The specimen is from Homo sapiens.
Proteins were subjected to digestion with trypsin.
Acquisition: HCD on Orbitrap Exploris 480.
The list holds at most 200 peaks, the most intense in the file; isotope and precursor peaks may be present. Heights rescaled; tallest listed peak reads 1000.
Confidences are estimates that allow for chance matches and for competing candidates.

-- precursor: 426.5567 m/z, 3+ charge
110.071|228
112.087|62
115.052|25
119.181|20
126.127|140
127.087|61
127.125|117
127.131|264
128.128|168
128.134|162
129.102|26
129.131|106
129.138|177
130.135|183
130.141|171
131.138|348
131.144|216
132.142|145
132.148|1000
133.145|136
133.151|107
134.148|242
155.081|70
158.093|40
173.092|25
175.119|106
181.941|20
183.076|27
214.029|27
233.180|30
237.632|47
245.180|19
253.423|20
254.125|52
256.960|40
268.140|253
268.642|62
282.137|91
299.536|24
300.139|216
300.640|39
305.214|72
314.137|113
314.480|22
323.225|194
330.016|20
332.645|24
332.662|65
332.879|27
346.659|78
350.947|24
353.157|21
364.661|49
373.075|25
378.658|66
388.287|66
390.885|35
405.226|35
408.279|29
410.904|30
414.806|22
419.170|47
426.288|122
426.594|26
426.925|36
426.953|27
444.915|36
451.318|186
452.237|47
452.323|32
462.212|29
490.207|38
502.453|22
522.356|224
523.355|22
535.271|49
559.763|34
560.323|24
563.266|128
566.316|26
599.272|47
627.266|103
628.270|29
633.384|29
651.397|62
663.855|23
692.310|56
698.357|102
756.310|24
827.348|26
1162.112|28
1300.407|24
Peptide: M[Oxidation]DRAHEAK[TMTpro]
Confidence in the match: high, 98%
Lower-ranked matches: none
Modified residues: oxidation on M1 and a TMTpro tag on K8
Elemental formula: C46[13C]7H89N15[15N]2O17S
Monoisotopic mass: 1276.6519 Da
Intensity explained: 66%
Backbone bonds with an ion: 5 of 7
Source protein: Complement C3 (C3, P01024)
Residues: 479-486
Measured neutral mass: 1276.648 Da
Order taken from the database: M1-R3
Ions assigned: immonium H = 110.071; immonium R-NH3 = 112.087; tag reporter = 126.127; tag reporter = 127.125; tag reporter = 127.131; tag reporter = 128.128; tag reporter = 128.134; tag reporter = 129.131; tag reporter = 129.138; tag reporter = 130.135; tag reporter = 130.141; tag reporter = 131.138; tag reporter = 131.144; tag reporter = 132.142; tag reporter = 132.148; tag reporter = 133.145; tag reporter = 133.151; tag reporter = 134.148; tag ion = 305.214; b5^2 = 314.137; b6^2 = 378.658; prec-CH4SO^3 = 405.226; b3 = 419.170; y1 = 451.318; y1+i = 452.323; a4 = 462.212; b4 = 490.207; y2 = 522.356; y2+i = 523.355; b5-CH4SO = 563.266; a5 = 599.272; b5 = 627.266; b5+i = 628.270; y3-H2O = 633.384; y3 = 651.397; b6-CH4SO = 692.310; b6 = 756.310; b7 = 827.348